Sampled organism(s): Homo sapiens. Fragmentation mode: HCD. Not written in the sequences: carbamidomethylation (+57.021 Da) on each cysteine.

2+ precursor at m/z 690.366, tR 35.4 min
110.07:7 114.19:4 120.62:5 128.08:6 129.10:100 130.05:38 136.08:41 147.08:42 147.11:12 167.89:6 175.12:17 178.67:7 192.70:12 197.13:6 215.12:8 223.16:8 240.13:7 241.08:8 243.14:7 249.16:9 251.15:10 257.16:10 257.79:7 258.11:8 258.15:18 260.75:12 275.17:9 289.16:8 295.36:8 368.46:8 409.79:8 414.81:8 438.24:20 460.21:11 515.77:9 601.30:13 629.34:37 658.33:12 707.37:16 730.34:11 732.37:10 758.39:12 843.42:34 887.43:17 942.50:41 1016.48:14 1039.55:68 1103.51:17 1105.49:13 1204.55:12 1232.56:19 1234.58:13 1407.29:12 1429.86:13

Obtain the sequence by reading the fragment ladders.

The precursor m/z of 690.366 at charge 2+ translates to a neutral mass of 1378.717 Da.

We read the y series from the C-terminus, starting from water plus a proton (19.018):
y1 147.11: +128.09 = K
y2 275.17: +128.06 = Q
y4 601.30: +326.13 = possibly Y + Y
y5 730.34: +129.04 = E
y6 843.42: +113.08 = L/I
y8 1039.55: +196.13 = a gap that fits P + V (order open)
MH+ - last y ion: 340.17 = a gap of unknown composition

b series, read from the N-terminus, starting from a proton (1.007):
b 438.24: +437.23 = a gap of unknown composition
b 942.50: +504.26 = a gap of unknown composition
From the last b ion to the whole peptide (MH+ - H2O): 419.21 = a gap of unknown composition

Between the cleavages of b 438.24 and y 1039.55, by the precursor mass: 97.06 = P
Between the cleavages of b 438.24 and y 843.42, by the precursor mass: 99.07 = V
Between the cleavages of b 942.50 and y 601.30, by the precursor mass: 163.07 = Y
Between the cleavages of b 942.50 and y 275.17, by the precursor mass: 163.06 = Y

From these steps alone: <340.17>PVLEYYQK. L stands for leucine or isoleucine, which have the same mass.

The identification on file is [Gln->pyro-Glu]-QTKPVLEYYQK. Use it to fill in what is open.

The gap of 340.17 is [Gln->pyro-Glu]-QTK, calculated 340.175.
Whole peptide: calculated 1378.713 Da, measured 1378.717.

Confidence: very high
Marked peaks:
129.10: y1-18
136.08: immonium Y
147.11: y1
257.16: y2-18
258.15: y2-17
275.17: y2
438.24: b4
601.30: y4
730.34: y5
843.42: y6
942.50: b8
1039.55: y8